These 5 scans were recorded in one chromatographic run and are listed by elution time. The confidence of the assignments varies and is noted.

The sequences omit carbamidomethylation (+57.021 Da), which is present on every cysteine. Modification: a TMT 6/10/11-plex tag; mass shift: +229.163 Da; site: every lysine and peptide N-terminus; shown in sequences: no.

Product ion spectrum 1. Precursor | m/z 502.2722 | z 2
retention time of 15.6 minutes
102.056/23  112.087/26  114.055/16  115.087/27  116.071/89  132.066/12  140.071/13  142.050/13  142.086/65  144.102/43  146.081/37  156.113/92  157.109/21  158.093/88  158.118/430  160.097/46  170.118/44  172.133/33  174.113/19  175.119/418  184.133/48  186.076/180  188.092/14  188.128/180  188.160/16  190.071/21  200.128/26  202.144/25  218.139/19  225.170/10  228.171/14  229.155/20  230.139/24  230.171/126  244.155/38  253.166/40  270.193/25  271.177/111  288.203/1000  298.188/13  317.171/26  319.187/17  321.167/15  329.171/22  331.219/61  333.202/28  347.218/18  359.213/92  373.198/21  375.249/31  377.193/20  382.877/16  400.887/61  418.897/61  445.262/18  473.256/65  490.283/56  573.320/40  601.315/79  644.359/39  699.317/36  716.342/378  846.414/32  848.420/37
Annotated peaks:
imm E	102.056
imm R-NH3	112.087
y1-H2O	157.109
y1-NH3	158.093
y1	175.119
cleaved tag	230.171
y2-H2O	270.193
y2-NH3	271.177
y2	288.203
a1	331.219
b1	359.213
a3	445.262
b3	473.256
b5-NH3	699.317
b5	716.342
Assignment: EGGENIR (unlikely)

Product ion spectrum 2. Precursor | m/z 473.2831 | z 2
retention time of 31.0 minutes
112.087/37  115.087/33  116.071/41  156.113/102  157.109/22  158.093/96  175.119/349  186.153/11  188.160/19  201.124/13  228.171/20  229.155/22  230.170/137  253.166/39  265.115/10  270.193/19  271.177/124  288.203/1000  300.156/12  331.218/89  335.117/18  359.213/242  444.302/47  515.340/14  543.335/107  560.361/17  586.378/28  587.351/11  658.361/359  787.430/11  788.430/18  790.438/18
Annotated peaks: -
Assignment: unknown

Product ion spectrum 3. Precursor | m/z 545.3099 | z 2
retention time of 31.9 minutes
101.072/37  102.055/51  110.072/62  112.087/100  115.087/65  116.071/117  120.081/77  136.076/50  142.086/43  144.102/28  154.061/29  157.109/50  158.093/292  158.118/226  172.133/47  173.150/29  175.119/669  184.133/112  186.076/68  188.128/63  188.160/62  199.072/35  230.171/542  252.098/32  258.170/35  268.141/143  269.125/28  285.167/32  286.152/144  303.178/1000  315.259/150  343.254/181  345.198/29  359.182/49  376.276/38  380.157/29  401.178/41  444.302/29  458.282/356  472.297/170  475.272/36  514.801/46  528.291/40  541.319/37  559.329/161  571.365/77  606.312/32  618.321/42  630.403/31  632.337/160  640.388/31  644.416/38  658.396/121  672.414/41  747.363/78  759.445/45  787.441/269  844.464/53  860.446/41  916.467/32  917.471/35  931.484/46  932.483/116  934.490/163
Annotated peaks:
imm E	102.055
imm R-NH3	112.087
y1-H2O	157.109
y1-NH3	158.093
y1	175.119
cleaved tag	230.171
y3-H2O	285.167
y3-NH3	286.152
y3	303.178
a1	315.259
b1	343.254
y4-NH3	401.178
a2	444.302
b2	472.297
b3-H2O	541.319
b3	559.329
y6	618.321
a4	644.416
b4	672.414
y7	747.363
a5	759.445
b5	787.441
b6	844.464
Assignment: LESIDGAR (probable)
Chemical formula: C43[13C]4H81N12[15N]O16

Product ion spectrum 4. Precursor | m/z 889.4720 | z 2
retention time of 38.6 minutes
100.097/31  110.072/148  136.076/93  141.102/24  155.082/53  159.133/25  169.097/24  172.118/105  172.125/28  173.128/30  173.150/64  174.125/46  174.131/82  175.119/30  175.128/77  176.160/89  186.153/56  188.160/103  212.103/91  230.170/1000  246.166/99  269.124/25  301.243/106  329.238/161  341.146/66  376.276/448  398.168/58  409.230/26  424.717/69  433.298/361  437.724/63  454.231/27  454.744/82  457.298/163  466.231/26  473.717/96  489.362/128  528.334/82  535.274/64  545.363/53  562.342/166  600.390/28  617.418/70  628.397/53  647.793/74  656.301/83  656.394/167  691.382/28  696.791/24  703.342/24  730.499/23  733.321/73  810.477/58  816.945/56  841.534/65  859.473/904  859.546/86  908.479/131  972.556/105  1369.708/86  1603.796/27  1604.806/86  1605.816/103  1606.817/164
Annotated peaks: -
Assignment: unknown

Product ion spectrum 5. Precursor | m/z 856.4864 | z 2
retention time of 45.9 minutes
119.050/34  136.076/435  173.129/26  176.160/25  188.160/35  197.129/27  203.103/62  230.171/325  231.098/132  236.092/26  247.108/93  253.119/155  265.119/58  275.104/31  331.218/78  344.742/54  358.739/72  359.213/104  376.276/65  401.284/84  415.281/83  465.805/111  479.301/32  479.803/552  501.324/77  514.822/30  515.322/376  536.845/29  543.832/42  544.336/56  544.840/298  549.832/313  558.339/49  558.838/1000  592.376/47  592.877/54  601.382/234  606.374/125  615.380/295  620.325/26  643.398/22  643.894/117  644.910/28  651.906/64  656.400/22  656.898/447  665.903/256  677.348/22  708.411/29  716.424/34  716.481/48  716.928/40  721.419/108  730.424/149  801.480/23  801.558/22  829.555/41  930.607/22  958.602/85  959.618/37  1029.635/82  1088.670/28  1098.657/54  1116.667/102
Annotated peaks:
imm Y	136.076
internal TE-CO	203.103
cleaved tag	230.171
internal TE	231.098
y2	253.119
a1	331.218
b1	359.213
b5^2	515.322
b6-H2O^2	549.832
b6^2	558.838
b7-H2O^2	606.374
b7^2	615.380
b8-H2O^2	656.898
b8^2	665.903
b9-H2O^2	721.419
b9^2	730.424
a3	801.558
b3	829.555
a4	930.607
b4	958.602
b5	1029.635
a6	1088.670
b6-H2O	1098.657
b6	1116.667
Assignment: EKLEASITEYA (probable)
Chemical formula: C71[13C]8H128N14[15N]2O25 | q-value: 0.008 | Source protein: Thioredoxin (Txn, P10639) | Position in protein: 95-105

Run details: In terms of species, the sample is from Mus musculus. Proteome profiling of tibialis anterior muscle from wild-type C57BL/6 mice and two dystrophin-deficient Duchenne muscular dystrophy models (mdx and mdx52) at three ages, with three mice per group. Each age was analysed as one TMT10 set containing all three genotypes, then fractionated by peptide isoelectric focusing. The sample: strain: C57BL/6 background; material: tibialis anterior muscle; health: mixed: healthy and Duchenne muscular dystrophy models; time: 80 weeks of age; multiplexed genotypes: wild type, mdx, mdx52 (3 mice each); fraction: IEF fraction 32. Digestion was done with trypsin. Instrument: Q Exactive; fragmentation: HCD.